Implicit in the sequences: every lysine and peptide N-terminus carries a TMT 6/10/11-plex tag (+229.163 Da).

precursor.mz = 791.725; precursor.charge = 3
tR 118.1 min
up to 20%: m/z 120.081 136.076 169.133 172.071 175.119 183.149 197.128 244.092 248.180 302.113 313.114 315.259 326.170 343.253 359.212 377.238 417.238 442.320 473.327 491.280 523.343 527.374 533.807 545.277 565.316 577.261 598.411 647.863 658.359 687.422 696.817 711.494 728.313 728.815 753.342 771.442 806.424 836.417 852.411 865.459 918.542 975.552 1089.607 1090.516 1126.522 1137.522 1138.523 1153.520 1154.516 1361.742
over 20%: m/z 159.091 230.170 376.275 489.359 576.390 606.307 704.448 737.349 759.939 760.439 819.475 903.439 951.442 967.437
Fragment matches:
ion	m/z
y1	376.28
cleaved tag	230.17
y5	819.48
b3	606.31
W immonium	159.09
y2	489.36
y3	576.39
b6	967.44
b6-CH4SO	903.44
y4	704.45
b4	753.34
y4-NH3	687.42
F immonium	120.08
y8	1089.61
b5	852.41
internal-NG	172.07
b7 iso1	1154.52
b2	491.28
b7	1153.52
b1	377.24
y6	918.54
internal-DW	302.11
internal-DQ	244.09
Assignment: FNDM(ox)VDWMNGVDQSLK (favoured, 65%) or FNDMVDWM(ox)NGVDQSLK (outside chance, 30%)
Localization is not certain.
Protein match: Muscle-specific protein 300 kDa (Msp300, M9MRD1)
Measured neutral mass: 2372.153 Da

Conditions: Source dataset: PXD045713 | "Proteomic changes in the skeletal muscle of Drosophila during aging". The sample derives from Drosophila melanogaster. Experimental condition: run type: fraction series; strain: w1118; material: thorax (skeletal muscle), male; mixed conditions: age 1 week and 8 weeks; fraction: 1. Enzyme: trypsin. Mass spectrometer Orbitrap Fusion, fragmentation HCD.